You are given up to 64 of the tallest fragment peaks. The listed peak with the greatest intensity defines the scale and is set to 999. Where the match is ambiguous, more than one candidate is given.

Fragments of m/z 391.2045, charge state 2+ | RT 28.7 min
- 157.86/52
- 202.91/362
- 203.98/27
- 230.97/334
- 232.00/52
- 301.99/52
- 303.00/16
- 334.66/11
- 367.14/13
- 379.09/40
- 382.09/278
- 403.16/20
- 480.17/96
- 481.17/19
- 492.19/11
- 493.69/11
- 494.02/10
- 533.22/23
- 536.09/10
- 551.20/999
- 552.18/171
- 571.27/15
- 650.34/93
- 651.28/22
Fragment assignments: {"379.09": "y(3) +FGR", "480.17": "y(4) +T", "551.20": "y(5) +A", "650.34": "y(6) +V", "230.97": "b(2) +MV", "301.99": "b(3) +A", "157.86": "y(1)-NH3", "533.22": "y(5)-H2O", "202.91": "a(2)", "382.09": "prec-H2O 2+", "481.17": "y(4) 13C", "552.18": "y(5) 13C", "651.28": "y(6) 13C"}
Suggested sequence: MVATFGR
Confidence: near certain
Elemental formula: C34H56N10O9S | Calculated monoisotopic mass: 780.3952 Da | Precursor error: -1.0 ppm | Intensity explained: 93% | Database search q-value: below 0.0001 | Protein match: Small ribosomal subunit protein uS4 (rpsD, B5ZRF1) | Location: 175-181 | Precursor neutral mass: 780.394 Da | Order not shown by the fragments: F5-R7

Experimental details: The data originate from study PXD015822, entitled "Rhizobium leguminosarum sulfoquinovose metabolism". The sample is from Rhizobium cf. leguminosarum. Proteins were digested with trypsin. MS2 spectra: CID, acquired on LTQ Orbitrap Elite. The fragment scans are low resolution (about ±0.5 m/z).